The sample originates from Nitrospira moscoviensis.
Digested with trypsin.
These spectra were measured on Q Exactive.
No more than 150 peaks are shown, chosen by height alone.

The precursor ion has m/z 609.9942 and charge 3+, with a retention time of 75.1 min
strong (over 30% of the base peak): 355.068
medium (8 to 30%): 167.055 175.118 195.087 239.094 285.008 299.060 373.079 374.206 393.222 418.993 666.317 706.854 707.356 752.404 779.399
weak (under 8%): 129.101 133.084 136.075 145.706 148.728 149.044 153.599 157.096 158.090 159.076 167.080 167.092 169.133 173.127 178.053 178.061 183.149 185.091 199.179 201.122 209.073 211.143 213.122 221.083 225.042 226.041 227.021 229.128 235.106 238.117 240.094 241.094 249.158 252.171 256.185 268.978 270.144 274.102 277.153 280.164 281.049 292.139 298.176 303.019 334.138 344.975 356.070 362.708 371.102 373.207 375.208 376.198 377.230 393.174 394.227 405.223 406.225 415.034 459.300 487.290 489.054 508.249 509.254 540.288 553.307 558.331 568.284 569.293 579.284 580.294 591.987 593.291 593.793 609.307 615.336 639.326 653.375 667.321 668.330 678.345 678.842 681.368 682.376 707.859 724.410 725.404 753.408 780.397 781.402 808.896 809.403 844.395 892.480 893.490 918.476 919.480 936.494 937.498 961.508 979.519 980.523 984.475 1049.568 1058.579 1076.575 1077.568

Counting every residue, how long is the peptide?
Residue count: 17.

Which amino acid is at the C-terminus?
Arginine, symbol R.

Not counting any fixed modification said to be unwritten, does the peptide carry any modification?
No modifications to list.

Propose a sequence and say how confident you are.
GHPIYIAPSILSADFAR, high

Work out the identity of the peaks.
| m/z | ion |
|---|---|
| 136.075 | imm Y |
| 158.090 | y(1)-NH3 |
| 167.092 | a(2) |
| 175.118 | y(1) |
| 195.087 | b(2) |
| 229.128 | y(2)-NH3 |
| 274.102 | int. SAD |
| 280.164 | int. PSI-H2O |
| 292.139 | b(3) |
| 298.176 | int. PSI |
| 334.138 | int. ADF |
| 374.206 | int. PIY |
| 375.208 | int. PIY isotope |
| 376.198 | y(3)-NH3 |
| 377.230 | a(4) |
| 393.222 | y(3) |
| 394.227 | y(3) isotope |
| 405.223 | b(4) |
| 406.225 | b(4) isotope |
| 487.290 | int. PIYI |
| 508.249 | y(4) |
| 509.254 | y(4) isotope |
| 540.288 | a(5) |
| 568.284 | b(5) |
| 579.284 | y(5) |
| 653.375 | a(6) |
| 666.317 | y(6) |
| 667.321 | y(6) isotope |
| 668.330 | y(6) 2nd isotope |
| 681.368 | b(6) |
| 682.376 | b(6) isotope |
| 724.410 | a(7) |
| 752.404 | b(7) |
| 753.408 | b(7) isotope |
| 779.399 | y(7) |
| 780.397 | y(7) isotope |
| 781.402 | y(7) 2nd isotope |
| 892.480 | y(8) |
| 893.490 | y(8) isotope |
| 918.476 | b(9)-H2O |
| 919.480 | b(9)-H2O isotope |
| 936.494 | b(9) |
| 937.498 | b(9) isotope |
| 961.508 | y(9)-H2O |
| 979.519 | y(9) |
| 980.523 | y(9) isotope |
| 1049.568 | b(10) |
| 1076.575 | y(10) |

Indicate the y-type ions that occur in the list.
y1, y3, y4, y5, y6, y7, y8, y9 and y10.

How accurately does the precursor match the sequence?
The calculated m/z is 609.9966, so the error is -3.9 ppm.

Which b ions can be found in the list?
b2, b3, b4, b5, b6, b7, b9 and b10.